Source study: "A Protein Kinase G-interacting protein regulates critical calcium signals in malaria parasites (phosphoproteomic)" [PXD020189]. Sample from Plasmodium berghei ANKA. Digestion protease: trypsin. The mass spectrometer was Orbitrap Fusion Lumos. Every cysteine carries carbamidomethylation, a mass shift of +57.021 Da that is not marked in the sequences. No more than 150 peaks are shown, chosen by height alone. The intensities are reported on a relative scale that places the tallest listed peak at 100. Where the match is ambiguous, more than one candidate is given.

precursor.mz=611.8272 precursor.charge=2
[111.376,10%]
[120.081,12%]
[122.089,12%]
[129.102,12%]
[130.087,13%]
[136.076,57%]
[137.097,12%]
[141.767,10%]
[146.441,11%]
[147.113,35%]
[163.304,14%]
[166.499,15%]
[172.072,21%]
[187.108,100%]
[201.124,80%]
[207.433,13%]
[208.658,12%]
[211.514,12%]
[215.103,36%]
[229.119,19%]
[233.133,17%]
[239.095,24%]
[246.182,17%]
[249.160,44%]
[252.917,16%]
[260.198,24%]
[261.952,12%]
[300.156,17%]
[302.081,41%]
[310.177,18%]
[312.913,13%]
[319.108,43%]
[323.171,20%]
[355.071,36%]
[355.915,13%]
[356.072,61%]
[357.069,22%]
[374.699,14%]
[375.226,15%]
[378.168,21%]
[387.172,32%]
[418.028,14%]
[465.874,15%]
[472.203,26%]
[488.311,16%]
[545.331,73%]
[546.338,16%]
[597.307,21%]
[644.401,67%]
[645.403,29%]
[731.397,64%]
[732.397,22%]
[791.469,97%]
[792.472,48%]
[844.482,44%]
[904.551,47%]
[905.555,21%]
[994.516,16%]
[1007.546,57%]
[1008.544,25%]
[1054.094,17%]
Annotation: y1 +K = 147.113; y2 +V = 246.182; y4 +EL = 488.311; y5 +G = 545.331; y6 +V = 644.401; y7 +F = 791.469; y8 +L = 904.551; b2 +GN = 172.072; b3 +M(+15.99) = 319.108; y1-H2O = 129.102; y1-NH3 = 130.087; b3-NH3 = 302.081; int GEL = 300.156; F immonium = 120.081; y5 iso1 = 546.338; y6 iso1 = 645.403; y7 iso1 = 792.472; y8 iso1 = 905.555
Best candidate: GNM(+15.99)LFVGELVK (prob. 99%)
Cleavages seen: 8 of 10; Protein match: Polyadenylate-binding protein-interacting protein 1, putative (PBANKA_0939600, A0A509AJ49); Location: 2673-2683; Measured neutral mass: 1221.640 Da; Stretches of unproven order: G1-N2, E8-L9
Likely co-fragmented peptide: DVYINELDLK, 2+, precursor 611.32. Ions: b2 = 215.103; y2 = 260.198; y3 = 375.226; b3 = 378.168; y6 = 731.397; y7 = 844.482; y8 = 1007.546